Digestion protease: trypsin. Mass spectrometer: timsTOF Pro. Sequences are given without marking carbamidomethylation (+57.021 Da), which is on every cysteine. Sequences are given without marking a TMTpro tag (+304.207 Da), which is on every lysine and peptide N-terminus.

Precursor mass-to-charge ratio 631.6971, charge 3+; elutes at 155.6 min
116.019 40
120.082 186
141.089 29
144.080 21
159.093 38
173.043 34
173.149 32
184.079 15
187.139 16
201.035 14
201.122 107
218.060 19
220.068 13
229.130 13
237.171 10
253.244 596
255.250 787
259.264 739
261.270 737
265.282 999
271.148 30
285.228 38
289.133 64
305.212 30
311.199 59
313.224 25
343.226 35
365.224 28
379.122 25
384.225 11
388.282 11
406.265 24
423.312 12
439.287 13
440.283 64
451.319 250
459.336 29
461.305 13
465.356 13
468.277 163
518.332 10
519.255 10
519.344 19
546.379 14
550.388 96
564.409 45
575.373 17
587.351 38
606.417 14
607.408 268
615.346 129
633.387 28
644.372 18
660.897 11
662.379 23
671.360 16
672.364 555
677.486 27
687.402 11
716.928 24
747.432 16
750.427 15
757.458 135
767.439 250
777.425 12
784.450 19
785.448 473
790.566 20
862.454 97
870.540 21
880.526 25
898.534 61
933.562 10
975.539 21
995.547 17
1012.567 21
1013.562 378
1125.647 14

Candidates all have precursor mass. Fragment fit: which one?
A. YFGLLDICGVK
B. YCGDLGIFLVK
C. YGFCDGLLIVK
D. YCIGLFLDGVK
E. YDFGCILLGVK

A

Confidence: 99%
Fragment assignments: y1 = 451.32, y2 = 550.39, y3 = 607.41, y4 = 767.44, y4^2 = 384.23, y5 = 880.53, y6 = 995.55, b1 = 468.28, b2 = 615.35, b3 = 672.36, b4 = 785.45, b5 = 898.53, b6 = 1013.56, a1 = 440.28, a2 = 587.35, a3 = 644.37, a4 = 757.46, a5 = 870.54, immonium F = 120.08, cleaved tag = 305.21